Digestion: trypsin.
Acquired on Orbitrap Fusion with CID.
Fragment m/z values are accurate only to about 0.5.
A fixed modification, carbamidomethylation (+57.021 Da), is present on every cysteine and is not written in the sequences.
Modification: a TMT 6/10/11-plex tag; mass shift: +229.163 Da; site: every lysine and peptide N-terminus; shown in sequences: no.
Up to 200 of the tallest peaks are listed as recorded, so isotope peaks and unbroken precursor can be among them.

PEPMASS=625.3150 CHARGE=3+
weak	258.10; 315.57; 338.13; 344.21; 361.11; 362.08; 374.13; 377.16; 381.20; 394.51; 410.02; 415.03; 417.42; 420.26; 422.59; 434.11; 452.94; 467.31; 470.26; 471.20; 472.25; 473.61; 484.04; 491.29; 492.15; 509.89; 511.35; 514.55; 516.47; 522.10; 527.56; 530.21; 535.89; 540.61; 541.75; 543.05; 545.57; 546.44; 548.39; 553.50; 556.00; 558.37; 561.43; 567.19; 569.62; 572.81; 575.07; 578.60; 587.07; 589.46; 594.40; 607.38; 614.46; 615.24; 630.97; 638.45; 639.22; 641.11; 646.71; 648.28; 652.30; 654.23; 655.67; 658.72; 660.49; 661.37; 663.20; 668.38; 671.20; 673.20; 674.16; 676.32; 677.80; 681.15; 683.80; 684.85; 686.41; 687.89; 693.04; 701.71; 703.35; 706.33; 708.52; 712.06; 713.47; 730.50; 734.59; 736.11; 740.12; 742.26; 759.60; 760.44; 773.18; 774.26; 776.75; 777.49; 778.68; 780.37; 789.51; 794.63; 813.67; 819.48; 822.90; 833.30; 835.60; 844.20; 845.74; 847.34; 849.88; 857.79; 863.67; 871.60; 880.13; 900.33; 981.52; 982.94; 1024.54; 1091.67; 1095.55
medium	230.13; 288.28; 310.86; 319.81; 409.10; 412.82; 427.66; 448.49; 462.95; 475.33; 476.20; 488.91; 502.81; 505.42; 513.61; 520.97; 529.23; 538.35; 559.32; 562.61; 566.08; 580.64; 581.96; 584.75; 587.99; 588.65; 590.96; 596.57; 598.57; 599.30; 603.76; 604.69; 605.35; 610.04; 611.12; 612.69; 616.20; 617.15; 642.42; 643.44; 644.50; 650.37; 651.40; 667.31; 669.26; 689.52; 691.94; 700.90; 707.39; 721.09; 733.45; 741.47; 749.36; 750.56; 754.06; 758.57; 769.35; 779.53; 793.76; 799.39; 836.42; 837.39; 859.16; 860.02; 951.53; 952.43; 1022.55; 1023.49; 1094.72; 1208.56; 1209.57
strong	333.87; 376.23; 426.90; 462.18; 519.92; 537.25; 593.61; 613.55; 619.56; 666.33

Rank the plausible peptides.
NQGHWADWLQAYR (0.99)

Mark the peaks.
b4++: 333.87
y2: 338.13
b1: 344.21
b5++: 426.90
b6++: 462.18
b2: 472.25
b7++: 519.92
b3: 529.23
b3 isotope: 530.21
y4: 537.25
y4 isotope: 538.35
y9++: 604.69
b8++: 612.69
prec-H2O+++: 619.56
y5: 650.37
y5 isotope: 651.40
b4: 666.33
b4 isotope: 667.31
b9++: 669.26
b10++: 733.45
b11++: 769.35
y6: 836.42
y6 isotope: 837.39
y7: 951.53
y7 isotope: 952.43
y8: 1022.55
y8 isotope: 1023.49
y9: 1208.56
y9 isotope: 1209.57

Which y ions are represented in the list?
y2, y4, y5, y6, y7, y8 and y9.

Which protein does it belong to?
Protein adenylyltransferase SelO, mitochondrial (SELENOO, Q9BVL4), residues 551 to 563.